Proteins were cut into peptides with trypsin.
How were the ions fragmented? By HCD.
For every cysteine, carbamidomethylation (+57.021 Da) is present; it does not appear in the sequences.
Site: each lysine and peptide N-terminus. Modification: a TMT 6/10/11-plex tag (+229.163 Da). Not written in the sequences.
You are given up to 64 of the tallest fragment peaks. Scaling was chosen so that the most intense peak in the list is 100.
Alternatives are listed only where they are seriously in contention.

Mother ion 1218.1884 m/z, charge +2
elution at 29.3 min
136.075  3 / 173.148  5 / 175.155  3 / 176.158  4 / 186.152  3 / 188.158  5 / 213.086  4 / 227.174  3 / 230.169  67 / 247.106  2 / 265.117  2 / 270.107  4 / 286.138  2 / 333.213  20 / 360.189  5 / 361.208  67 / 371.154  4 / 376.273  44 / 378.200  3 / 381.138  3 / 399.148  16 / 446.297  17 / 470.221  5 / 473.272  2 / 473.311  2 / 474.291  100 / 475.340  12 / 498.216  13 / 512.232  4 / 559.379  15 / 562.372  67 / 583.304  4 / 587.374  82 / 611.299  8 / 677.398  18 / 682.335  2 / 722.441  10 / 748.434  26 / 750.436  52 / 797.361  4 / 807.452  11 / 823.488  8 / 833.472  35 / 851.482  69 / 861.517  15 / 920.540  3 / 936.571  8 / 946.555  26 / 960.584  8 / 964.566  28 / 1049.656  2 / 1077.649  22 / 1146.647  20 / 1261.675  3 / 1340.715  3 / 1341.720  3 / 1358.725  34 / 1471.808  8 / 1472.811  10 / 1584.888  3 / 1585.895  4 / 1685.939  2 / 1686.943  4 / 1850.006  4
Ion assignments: 136.08 is immonium Y | 213.09 is int(PD) | 227.17 is int(LI) | 230.17 is tag ion | 247.11 is int(YT-H2O) | 265.12 is int(YT) | 270.11 is int(PDG) | 286.14 is int(GEV) | 333.21 is a1 | 360.19 is int(IYT-H2O) | 361.21 is b1 | 376.27 is y1 | 378.20 is int(IYT) | 399.15 is int(PDGE) | 446.30 is a2 | 474.29 is b2 | 475.34 is y2 | 498.22 is int(PDGEV) | 559.38 is a3 | 562.37 is y3 | 587.37 is b3 | 611.30 is int(PDGEVI) | 677.40 is y4 | 722.44 is a4 | 748.43 is y5 | 750.44 is b4 | 823.49 is a5 | 833.47 is b5-H2O | 851.48 is b5 | 861.52 is y6 | 936.57 is a6 | 946.56 is b6-H2O | 960.58 is y7 | 964.57 is b6 | 1049.66 is a7 | 1077.65 is b7 | 1146.65 is y9 | 1261.68 is y10 | 1340.72 is y11-H2O | 1341.72 is y11-H2O M+1 | 1358.73 is y11 | 1471.81 is y12 | 1472.81 is y12 M+1 | 1584.89 is y13 | 1585.90 is y13 M+1 | 1685.94 is y14 | 1686.94 is y14 M+1
Best match: MLIYTILPDGEVIADSVK - 99%
Elemental formula: C106[13C]8H189N21[15N]2O32S | Precursor error: -7.2 ppm | Intensity explained: 94% | Bonds covered: 16 of 17 | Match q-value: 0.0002 | Precursor neutral mass: 2434.362 Da